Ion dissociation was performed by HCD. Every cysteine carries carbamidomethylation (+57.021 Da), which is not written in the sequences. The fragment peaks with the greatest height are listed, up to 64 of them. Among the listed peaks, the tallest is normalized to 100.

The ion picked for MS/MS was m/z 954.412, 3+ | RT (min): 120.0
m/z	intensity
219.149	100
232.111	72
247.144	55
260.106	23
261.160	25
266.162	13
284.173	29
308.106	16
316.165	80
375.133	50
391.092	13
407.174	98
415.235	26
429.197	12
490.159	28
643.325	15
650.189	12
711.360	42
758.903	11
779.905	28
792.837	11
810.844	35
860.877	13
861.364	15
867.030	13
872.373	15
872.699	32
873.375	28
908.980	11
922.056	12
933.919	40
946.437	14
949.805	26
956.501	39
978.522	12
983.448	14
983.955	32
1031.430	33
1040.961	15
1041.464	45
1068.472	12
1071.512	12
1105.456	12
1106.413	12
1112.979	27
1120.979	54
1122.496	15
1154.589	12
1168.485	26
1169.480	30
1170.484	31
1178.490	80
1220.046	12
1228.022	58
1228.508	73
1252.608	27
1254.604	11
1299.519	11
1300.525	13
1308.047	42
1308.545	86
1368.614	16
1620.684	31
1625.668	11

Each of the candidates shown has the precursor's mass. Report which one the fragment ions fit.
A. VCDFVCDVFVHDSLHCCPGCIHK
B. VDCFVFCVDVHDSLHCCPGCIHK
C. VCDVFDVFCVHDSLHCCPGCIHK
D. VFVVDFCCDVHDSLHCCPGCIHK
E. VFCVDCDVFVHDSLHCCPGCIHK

The answer is E, VFCVDCDVFVHDSLHCCPGCIHK. Number of matched b and y ions: 13 for A, 9 for B, 10 for C, 9 for D and 16 for E.

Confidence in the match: 0.99
Explained peaks:
219.15	a2
232.11	internal-CV-CO
247.14	b2
260.11	internal-CV
266.16	y2-H2O
284.17	y2
308.11	internal-FC
375.13	internal-CVD
391.09	internal-DCD
407.17	b3
490.16	internal-VDCD
711.36	y6
810.84	y13 2+
933.92	y15 2+
983.45	y16 2+
983.96	y16 2+ isotope
1031.43	y8
1040.96	y17 2+
1120.98	y18 2+
1168.49	y9
1169.48	y19-H2O 2+
1178.49	y19 2+
1228.02	y20 2+
1299.52	y21-NH3 2+
1308.05	y21 2+
1308.55	y21 2+ isotope
1368.61	y11
1620.68	y13